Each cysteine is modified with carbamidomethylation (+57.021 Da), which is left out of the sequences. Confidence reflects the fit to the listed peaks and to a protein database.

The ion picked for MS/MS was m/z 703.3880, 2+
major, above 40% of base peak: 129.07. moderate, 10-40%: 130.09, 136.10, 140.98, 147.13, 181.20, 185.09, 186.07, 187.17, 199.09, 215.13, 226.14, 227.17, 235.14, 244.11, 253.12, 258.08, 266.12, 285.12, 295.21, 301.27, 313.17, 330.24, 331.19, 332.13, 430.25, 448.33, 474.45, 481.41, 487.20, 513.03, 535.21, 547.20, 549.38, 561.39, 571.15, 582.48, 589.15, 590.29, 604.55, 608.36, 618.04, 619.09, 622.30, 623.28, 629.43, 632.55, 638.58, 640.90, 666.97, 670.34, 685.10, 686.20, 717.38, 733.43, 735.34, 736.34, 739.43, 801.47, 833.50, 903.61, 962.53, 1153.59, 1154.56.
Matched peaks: [(235.14, "y2"), (332.13, "y3"), (547.20, "y5"), (733.43, "y7"), (313.17, "b3"), (295.21, "b3-H2O"), (1153.59, "b11-H2O"), (1154.56, "b11-NH3"), (285.12, "a3")]
Top candidate: KLAVNFSVSKPSE
P(correct): 80%
Not ruled out: DLGKFQVATDALK [10%]
The fragments do not clearly separate these candidates.
Observed mass: 1404.761 Da

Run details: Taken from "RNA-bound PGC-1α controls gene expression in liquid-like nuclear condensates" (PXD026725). Taxonomy: Mus musculus. Peptides were produced with trypsin as the protease. Fragment masses are of low resolution, good to about 0.5 m/z.